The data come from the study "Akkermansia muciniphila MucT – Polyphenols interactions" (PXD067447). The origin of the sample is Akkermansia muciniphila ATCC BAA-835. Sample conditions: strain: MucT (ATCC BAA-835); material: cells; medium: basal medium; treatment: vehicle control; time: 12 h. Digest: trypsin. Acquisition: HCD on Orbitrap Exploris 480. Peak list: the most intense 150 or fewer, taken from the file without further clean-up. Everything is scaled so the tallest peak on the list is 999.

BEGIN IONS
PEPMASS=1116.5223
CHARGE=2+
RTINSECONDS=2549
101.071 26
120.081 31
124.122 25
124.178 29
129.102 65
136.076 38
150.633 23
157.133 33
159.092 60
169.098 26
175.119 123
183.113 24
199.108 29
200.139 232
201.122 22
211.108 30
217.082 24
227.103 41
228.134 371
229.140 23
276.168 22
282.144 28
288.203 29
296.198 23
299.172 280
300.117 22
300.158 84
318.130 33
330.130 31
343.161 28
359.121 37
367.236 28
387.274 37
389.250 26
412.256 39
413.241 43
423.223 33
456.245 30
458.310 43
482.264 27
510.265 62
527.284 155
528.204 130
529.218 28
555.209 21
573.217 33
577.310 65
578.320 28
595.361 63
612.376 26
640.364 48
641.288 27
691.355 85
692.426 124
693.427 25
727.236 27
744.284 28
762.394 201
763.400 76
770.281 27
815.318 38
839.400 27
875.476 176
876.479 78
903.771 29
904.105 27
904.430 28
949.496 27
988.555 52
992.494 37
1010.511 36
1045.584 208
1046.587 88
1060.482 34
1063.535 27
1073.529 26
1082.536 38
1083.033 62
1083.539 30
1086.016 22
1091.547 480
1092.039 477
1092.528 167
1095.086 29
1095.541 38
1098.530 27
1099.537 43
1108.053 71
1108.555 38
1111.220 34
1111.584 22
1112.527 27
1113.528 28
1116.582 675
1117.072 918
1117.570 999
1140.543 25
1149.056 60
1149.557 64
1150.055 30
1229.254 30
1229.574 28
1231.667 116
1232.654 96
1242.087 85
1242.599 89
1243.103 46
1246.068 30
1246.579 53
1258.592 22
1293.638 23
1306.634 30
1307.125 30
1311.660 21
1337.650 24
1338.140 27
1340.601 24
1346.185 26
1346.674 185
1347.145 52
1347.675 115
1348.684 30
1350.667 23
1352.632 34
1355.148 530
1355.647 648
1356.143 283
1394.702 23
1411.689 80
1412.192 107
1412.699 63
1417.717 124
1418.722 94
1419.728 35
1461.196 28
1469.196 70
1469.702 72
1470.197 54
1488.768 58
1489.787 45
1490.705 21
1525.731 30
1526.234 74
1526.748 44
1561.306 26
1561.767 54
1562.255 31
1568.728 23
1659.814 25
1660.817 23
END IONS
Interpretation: VDDAGDGNAADWGIIANGMLTR, probability 99%
Calculated monoisotopic mass: 2231.0277 Da
Mass error: +1.1 ppm
Explained intensity: 20%
Bond coverage: 15 of 21
Protein match: Glycosyl hydrolase family 98 putative carbohydrate binding module (Amuc_1438, B2UKY7)
Location: 618-639
Organism: Akkermansia muciniphila
Neutral mass: 2231.030 Da
Peak assignments: W immonium at 159.092 | y1 at 175.119 | y2 at 276.168 | internal IAN at 299.172 | b3 at 330.130 | internal DDAG at 359.121 | y3 at 389.250 | internal IIAN at 412.256 | b6-H2O at 555.209 | b6 at 573.217 | y5 at 577.310 | y6 at 691.355 | b8 at 744.284 | y7 at 762.394 | y7 iso1 at 763.400 | b9 at 815.318 | y8 at 875.476 | y8 iso1 at 876.479 | y9 at 988.555 | y10 at 1045.584 | y10 iso1 at 1046.587 | y11 at 1231.667 | y12 at 1346.674 | y12 iso1 at 1347.675 | y12 iso2 at 1348.684 | y13 at 1417.717 | y13 iso1 at 1418.722 | y13 iso2 at 1419.728 | y14 at 1488.768 | y16 at 1659.814 | y16 iso1 at 1660.817